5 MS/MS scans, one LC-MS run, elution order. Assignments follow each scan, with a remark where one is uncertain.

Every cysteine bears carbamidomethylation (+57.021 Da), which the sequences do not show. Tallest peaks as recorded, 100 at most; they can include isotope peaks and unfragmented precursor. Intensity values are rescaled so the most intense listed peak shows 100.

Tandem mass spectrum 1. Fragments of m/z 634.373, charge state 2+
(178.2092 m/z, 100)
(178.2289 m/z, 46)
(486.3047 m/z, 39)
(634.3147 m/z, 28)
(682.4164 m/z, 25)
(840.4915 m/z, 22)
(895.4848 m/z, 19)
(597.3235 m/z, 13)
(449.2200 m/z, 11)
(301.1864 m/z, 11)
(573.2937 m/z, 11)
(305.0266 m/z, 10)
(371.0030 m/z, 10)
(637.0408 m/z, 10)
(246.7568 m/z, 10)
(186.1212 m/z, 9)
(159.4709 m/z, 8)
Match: GTGIVSAPVPK[GG]K
Estimated confidence: 80%
Next best: GTGIVSAPVPKK[GG] (10%)
Explained peaks (best match): {"486.3047": "y3", "682.4164": "y5", "840.4915": "y7"}

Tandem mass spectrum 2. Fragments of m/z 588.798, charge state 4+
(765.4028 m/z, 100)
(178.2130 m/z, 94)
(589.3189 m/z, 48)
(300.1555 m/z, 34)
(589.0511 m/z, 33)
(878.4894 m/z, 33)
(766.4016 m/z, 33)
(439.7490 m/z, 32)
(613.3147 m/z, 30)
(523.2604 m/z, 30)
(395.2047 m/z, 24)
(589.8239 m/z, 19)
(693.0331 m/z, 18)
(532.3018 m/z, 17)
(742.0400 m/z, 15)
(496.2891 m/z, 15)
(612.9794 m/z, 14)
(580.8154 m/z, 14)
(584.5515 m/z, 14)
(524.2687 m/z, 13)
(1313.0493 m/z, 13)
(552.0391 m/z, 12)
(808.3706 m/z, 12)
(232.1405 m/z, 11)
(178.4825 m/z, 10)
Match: SSKAYYVLSDAAMSLQK[GG]YGR
Estimated confidence: 60%
Next best: something unlisted (40%)
Explained peaks: {"232.1405": "y2", "395.2047": "y3", "439.7490": "y6++", "584.5515": "parent-NH3++++", "765.4028": "y5", "766.4016": "y5 M+1", "878.4894": "y6"}

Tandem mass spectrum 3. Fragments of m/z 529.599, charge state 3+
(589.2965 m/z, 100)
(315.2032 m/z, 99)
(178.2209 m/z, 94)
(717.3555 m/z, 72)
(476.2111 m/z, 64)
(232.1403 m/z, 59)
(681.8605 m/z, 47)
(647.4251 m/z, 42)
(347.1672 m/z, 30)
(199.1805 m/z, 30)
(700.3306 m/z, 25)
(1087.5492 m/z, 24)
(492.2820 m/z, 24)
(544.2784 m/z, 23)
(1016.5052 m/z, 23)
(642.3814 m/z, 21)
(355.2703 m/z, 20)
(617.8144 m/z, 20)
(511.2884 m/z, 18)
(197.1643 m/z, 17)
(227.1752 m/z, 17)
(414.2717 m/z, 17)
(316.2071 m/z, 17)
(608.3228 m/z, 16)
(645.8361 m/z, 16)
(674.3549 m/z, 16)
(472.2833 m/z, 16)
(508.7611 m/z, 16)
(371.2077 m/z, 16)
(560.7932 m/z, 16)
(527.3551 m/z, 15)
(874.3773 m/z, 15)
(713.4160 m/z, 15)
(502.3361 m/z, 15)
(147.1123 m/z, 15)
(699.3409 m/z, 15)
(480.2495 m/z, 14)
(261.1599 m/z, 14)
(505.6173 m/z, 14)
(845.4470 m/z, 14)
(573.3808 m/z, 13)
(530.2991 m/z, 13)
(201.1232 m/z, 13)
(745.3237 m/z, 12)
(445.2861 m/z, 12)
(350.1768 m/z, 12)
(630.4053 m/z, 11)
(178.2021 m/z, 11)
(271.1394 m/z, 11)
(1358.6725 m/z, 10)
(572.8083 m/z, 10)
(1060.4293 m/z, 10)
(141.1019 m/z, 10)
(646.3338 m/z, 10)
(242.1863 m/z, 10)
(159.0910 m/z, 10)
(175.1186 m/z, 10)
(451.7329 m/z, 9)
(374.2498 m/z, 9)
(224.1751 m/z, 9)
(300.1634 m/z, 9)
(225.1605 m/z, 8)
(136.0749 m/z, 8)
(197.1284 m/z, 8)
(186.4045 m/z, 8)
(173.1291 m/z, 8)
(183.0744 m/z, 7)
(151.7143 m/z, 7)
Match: WK[GG]NSDEADLVPAK
Estimated confidence: 99%
Modified residues: a diglycine remnant of ubiquitin on K2 | Formula: C69H107N19O24 | Order not fixed by the main ion series: W1-D5, P11-A12
Explained peaks: {"147.1123": "y1", "159.0910": "imm. W", "201.1232": "y2-NH3", "315.2032": "y3", "316.2071": "y3 M+1", "414.2717": "y4", "527.3551": "y5", "642.3814": "y6", "713.4160": "y7", "745.3237": "b5", "874.3773": "b6", "1060.4293": "b8"}

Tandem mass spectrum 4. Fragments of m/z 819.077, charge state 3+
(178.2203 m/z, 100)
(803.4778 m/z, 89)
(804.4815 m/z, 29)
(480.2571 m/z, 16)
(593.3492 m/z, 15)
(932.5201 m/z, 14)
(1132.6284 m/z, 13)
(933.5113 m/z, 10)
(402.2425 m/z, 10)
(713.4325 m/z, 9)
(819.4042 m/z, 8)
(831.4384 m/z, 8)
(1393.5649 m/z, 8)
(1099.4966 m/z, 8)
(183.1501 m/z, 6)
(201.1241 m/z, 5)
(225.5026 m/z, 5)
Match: SGK[GG]MSLIDDDFSLEPLISAFR
Estimated confidence: 90%
Modified residues: a diglycine remnant of ubiquitin on K3 | Formula: C108H171N27O36S | Order not fixed by the main ion series: S1-I7, D8-F11, S12-L13, P15-I17, S18-R21
Explained peaks: {"201.1241": "internal-SL", "402.2425": "y7++", "480.2571": "y4", "803.4778": "y7", "804.4815": "y7 M+1", "831.4384": "b7", "932.5201": "y8", "1132.6284": "y10"}

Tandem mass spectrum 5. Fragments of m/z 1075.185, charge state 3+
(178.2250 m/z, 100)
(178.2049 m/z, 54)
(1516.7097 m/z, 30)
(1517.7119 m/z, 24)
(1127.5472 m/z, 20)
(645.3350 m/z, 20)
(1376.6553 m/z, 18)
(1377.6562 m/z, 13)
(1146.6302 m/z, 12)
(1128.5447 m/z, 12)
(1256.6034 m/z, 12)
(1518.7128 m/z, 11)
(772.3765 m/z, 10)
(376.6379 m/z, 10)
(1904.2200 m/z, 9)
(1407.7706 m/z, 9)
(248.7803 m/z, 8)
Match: LNVFHWHLVDDPSFPYESFTFPELMR
Estimated confidence: 60%
Next best: something unlisted (40%)
Explained peaks: {"645.3350": "y5", "772.3765": "b13-NH3++", "1127.5472": "y9", "1128.5447": "y9 M+1", "1146.6302": "b9", "1256.6034": "y10", "1376.6553": "b11", "1377.6562": "b11 M+1", "1516.7097": "y12", "1517.7119": "y12 M+1", "1518.7128": "y12 M+2"}

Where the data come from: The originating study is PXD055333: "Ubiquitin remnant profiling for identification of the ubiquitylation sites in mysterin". Biological source: Homo sapiens. Sample details: strain: HEK293T; material: cells; genotype: mysterin RING finger and RZ finger mutant (H4014N/H4509A) overexpression; extract: K-ε-GG ubiquitin remnant peptide enrichment. Proteins were proteolysed with trypsin. Recorded with HCD fragmentation (instrument: Orbitrap Fusion Lumos).